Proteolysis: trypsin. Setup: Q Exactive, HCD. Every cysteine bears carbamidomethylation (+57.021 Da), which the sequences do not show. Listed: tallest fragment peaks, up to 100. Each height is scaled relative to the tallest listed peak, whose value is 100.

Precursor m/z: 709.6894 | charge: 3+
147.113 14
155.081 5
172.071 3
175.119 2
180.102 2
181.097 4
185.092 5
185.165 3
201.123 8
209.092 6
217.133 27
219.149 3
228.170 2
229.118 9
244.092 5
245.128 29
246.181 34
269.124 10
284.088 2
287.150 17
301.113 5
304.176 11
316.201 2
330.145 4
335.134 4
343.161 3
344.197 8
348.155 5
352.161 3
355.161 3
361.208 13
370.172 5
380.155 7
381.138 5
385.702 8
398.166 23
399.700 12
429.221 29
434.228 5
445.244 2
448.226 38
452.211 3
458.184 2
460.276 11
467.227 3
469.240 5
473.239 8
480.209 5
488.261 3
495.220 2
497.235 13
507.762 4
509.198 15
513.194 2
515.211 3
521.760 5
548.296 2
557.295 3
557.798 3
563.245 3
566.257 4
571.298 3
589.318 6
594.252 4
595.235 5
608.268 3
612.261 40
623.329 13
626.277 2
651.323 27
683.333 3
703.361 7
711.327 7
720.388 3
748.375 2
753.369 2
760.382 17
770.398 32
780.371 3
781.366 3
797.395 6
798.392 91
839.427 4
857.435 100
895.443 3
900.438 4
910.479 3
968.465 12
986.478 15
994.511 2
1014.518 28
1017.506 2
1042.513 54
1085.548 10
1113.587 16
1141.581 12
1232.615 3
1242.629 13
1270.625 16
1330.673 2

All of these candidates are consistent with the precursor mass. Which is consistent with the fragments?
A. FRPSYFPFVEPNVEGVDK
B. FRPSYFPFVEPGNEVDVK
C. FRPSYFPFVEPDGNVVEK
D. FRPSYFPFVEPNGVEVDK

Answer: B, FRPSYFPFVEPGNEVDVK. In terms of matched b and y ions, the counts are 20 for A, 24 for B, 19 for C and 21 for D.

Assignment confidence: 99%
Fragment matches: 147.113 y1 +K; 246.181 y2 +V; 361.208 y3 +D; 460.276 y4 +V; 589.318 y5 +E; 703.361 y6 +N; 760.382 y7 +G; 857.435 y8 +P; 429.221 y8(2+); 986.478 y9 +E; 1085.548 y10 +V; 1232.615 y11 +F; 304.176 b2 +FR; 488.261 b4 +PS; 651.323 b5 +Y; 798.392 b6 +F; 399.700 b6(2+); 895.443 b7 +P; 448.226 b7(2+); 1042.513 b8 +F; 521.760 b8(2+); 1141.581 b9 +V; 571.298 b9(2+); 1270.625 b10 +E; 228.170 y2-H2O; 839.427 y8-H2O; 968.465 y9-H2O; 287.150 b2-NH3; 781.366 b6-NH3; 623.329 a5; 770.398 a6; 1014.518 a8; 1113.587 a9; 1242.629 a10; 155.081 PG internal; 172.071 GN internal; 185.092 PS internal; 201.123 VE-CO internal; 217.133 FP-CO internal; 229.118 VE internal; 244.092 NE internal; 245.128 FP internal; 269.124 PGN internal; 301.113 GNE internal; 330.145 PSY-H2O internal; 343.161 NEV internal; 344.197 PFV internal; 348.155 PSY internal; 398.166 EPGN internal; 458.184 NEVD internal; 473.239 PFVE internal; 495.220 PSYF internal; 497.235 PGNEV internal; 612.261 PGNEVD internal